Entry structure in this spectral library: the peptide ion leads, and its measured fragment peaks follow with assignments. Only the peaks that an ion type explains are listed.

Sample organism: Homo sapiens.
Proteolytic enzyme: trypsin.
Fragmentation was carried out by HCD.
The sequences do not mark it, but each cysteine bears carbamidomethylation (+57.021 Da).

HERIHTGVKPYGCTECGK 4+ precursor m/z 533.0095
147.113 185 y1
186.124 71 y2-H2O
204.135 242 y2
233.128 322 int(PY-CO)
261.124 70 int(PY)
267.109 65 b2
337.181 248 b5++
364.165 401 y3
377.646 57 y6++
385.885 86 b10+++
386.219 86 b10+++ 13C
387.706 69 b6++
407.210 60 b7-H2O++
416.216 369 b7++
423.208 71 b3
440.240 66 b11+++
456.743 58 b8-H2O++
465.746 357 b8++
493.209 190 y4
508.299 63 a4
521.289 179 b9-NH3++
528.503 332 p-H2O++++
528.753 452 p-NH3++++
529.006 407 p-NH3++++ 13C
529.797 217 b9++
536.217 269 y9++
536.293 86 b4
594.256 427 y5
664.656 188 y17+++
673.355 223 b5
728.837 173 y13++
754.286 244 y6
811.308 999 y7
831.431 130 b7
902.496 160 a8
930.494 241 b8
974.368 328 y8
1071.429 540 y9
Match probability: 90%

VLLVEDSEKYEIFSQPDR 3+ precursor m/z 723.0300
120.081 135 immonium F
136.076 93 immonium Y
175.119 289 y1
185.165 999 a2
199.181 72 int(LL-CO)
201.123 39 int(VE-CO)
213.160 999 b2
227.175 97 int(LL)
229.119 64 int(VE)
326.244 330 b3
342.201 33 int(LVE)
344.146 29 int(VED)
370.172 98 y3-NH3
387.199 467 y3
397.315 33 a4
425.313 31 b4
457.228 34 int(LVED)
515.256 189 y4
602.289 610 y5
749.357 733 y6
807.370 149 y13++
862.439 412 y7
862.888 127 y14-H2O++
871.896 435 y14++
912.923 33 y15-NH3++
921.430 493 y15++
968.972 75 y16-H2O++
969.474 103 y16-H2O++ 13C
977.971 771 y16++
991.488 342 y8
1034.520 70 y17++
1154.546 465 y9
1282.645 129 y10
1305.653 152 b11
1418.736 31 b12
Match probability: 90%

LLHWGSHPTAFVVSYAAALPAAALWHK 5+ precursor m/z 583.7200
199.180 44 a2
207.113 73 int(YA-CO)
214.119 202 int(AAA)
223.108 139 int(SY-CO)
235.108 40 int(YA)
240.135 44 int(PAA)
251.102 67 int(SY)
284.171 38 y2
364.235 122 b3
447.255 445 y8++
470.255 44 y3
503.795 57 y9++
506.258 44 b9-H2O++
539.316 60 y10++
541.783 140 b10-H2O++
550.309 58 b4
550.784 246 b10++
574.831 164 y11++
624.319 507 b11++
673.853 519 b12++
723.389 144 b13++
725.407 135 y6
757.902 310 b14-H2O++
766.907 111 b14++
767.405 125 b14++ 13C
796.444 43 y7
831.428 127 b7
893.498 999 y8
1006.582 70 y9
Match probability: 99%

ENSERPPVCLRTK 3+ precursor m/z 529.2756
129.102 360 y1-H2O
130.087 129 y1-NH3
133.043 53 immonium C(cam)
147.113 171 y1
226.082 168 b2-H2O
339.190 82 y5++
485.778 146 y8++
517.348 243 y4
523.275 146 p-H2O+++
563.831 155 y9++
598.251 349 b5-H2O
628.350 116 y10++
628.857 147 y10++ 13C
660.358 64 y5-NH3
662.867 56 y11-H2O++
671.865 817 y11++
677.376 999 y5
720.364 68 b12++
720.869 111 b12++ 13C
728.891 180 y12++
776.441 164 y6
873.498 63 y7
891.442 109 b8-H2O
970.563 70 y8
Match probability: 99%